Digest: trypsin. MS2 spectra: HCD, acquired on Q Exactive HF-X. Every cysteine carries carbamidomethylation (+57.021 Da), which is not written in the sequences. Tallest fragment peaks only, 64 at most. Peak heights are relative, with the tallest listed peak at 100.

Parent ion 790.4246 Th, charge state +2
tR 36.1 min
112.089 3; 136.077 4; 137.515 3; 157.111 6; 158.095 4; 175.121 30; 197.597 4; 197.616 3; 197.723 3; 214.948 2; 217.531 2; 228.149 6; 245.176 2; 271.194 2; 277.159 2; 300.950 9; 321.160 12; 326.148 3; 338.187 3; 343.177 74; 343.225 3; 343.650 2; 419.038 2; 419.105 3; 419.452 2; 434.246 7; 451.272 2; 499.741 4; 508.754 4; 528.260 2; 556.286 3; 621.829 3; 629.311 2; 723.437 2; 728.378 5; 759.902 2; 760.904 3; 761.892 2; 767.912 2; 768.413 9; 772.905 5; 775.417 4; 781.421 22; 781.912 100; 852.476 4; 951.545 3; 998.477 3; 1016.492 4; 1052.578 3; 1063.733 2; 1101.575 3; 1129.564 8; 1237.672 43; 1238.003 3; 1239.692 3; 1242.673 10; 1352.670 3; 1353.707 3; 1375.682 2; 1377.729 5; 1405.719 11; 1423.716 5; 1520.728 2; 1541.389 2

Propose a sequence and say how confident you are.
{"RADGQTVSGGSILYR": "high"}

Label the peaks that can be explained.
* 112.089 = imm(R-NH3)
* 136.077 = imm(Y)
* 157.111 = y1-H2O
* 158.095 = y1-NH3
* 175.121 = y1
* 228.149 = b2
* 277.159 = int(LY)
* 321.160 = y2-NH3
* 326.148 = b3-NH3
* 338.187 = y2
* 343.177 = b3
* 434.246 = y3-NH3
* 451.272 = y3
* 499.741 = b11-H2O^2+
* 508.754 = b11^2+
* 528.260 = b5
* 556.286 = b12-H2O^2+
* 621.829 = b13^2+
* 629.311 = b6
* 728.378 = b7
* 781.421 = precursor-H2O^2+
* 781.912 = precursor-NH3^2+
* 852.476 = y8
* 951.545 = y9
* 998.477 = b11-H2O
* 1016.492 = b11
* 1052.578 = y10
* 1101.575 = a12
* 1129.564 = b12
* 1237.672 = y12
* 1242.673 = b13
* 1377.729 = a14
* 1405.719 = b14

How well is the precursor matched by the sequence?
The theoretical value, m/z 790.4130, yields a relative error of +14.7 ppm.